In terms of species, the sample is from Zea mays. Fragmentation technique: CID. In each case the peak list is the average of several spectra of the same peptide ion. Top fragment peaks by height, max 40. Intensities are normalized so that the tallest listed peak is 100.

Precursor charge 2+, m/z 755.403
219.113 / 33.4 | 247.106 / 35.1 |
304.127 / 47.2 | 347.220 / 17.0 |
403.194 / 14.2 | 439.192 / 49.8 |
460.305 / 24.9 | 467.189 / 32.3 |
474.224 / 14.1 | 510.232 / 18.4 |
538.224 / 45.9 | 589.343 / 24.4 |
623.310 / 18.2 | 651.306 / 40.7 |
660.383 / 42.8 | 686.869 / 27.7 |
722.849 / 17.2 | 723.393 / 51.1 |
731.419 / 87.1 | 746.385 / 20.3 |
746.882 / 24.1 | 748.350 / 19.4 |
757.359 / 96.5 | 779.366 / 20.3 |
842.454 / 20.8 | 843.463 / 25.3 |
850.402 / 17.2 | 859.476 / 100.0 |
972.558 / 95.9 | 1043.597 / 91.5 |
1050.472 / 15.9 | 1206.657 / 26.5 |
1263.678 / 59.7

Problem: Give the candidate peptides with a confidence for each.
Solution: M(ox)VGYALQAAEILSK (very high, 99%)

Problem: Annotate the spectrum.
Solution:
ion	m/z
a2	219.11
b2	247.11
b3	304.13
y3	347.22
b4-CH4SO	403.19
a4	439.19
y4	460.31
b4	467.19
b5-CH4SO	474.22
a5	510.23
b5	538.22
y5	589.34
a6	623.31
b6	651.31
y6	660.38
p-CH4SO++	723.39
y7	731.42
p-H2O++	746.39
p-NH3++	746.88
b7	779.37
y8-NH3	842.45
b8	850.40
y8	859.48
y9	972.56
y10	1043.60
b10	1050.47
y11	1206.66
y12	1263.68